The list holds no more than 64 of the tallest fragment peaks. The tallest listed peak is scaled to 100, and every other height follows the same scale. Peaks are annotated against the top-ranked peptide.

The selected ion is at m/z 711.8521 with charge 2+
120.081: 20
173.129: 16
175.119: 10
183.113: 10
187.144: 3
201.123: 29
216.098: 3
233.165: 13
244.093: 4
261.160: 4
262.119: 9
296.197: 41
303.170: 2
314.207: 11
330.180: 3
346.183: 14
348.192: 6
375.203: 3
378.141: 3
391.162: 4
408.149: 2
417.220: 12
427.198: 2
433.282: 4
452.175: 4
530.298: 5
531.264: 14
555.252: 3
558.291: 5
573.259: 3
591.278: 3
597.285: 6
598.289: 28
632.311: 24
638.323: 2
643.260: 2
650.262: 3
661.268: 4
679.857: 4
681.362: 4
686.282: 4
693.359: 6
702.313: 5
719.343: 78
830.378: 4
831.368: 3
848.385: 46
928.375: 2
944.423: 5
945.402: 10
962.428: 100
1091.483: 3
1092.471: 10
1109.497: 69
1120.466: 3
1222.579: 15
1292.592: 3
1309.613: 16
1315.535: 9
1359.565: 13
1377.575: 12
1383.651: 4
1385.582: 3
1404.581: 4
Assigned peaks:
F immonium	120.081
a2	173.129
y1	175.119
b2-18	183.113
b2	201.123
internal-TN	216.098
internal-LF-28	233.165
internal-NE	244.093
internal-LF	261.160
internal-FN	262.119
b3-18	296.197
b3	314.207
internal-SLF-18	330.180
y3	346.183
internal-SLF	348.192
internal-LFN	375.203
internal-FNE	391.162
y4	417.220
y5	531.264
y10^2+	555.252
b5-17	558.291
y6	632.311
y7-17	702.313
y7	719.343
y8-18	830.378
y8	848.385
y9-18	944.423
y9-17	945.402
y9	962.428
y10-18	1091.483
y10-17	1092.471
y10	1109.497
y11	1222.579
y12-17	1292.592
y12	1309.613
Interpretation: ISLFNESTNAGNR (firm, 99%)
Formula: C59H95N19O22; Intensity explained: 81%; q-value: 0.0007; Observed mass: 1421.690 Da; Peptide ends: one end was not made by the enzyme; Stretches of unproven order: G11-N12

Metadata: The sample originates from Candidatus Nitrosocaldus cavascurensis. The sample: material: cell membrane fraction; medium: freshwater medium with 1 mM ammonium chloride and 1 mM pyruvate; setting: bioreactor batch culture at 68 °C, pH 7.0; extract: n-dodecyl-beta-D-maltoside solubilized membrane proteins, blue-native PAGE gel bands. The protease used was trypsin. Analysis was carried out on Q Exactive HF. These are deconvoluted peaks, so an ion of higher charge, the precursor included, can appear at its 1+ m/z.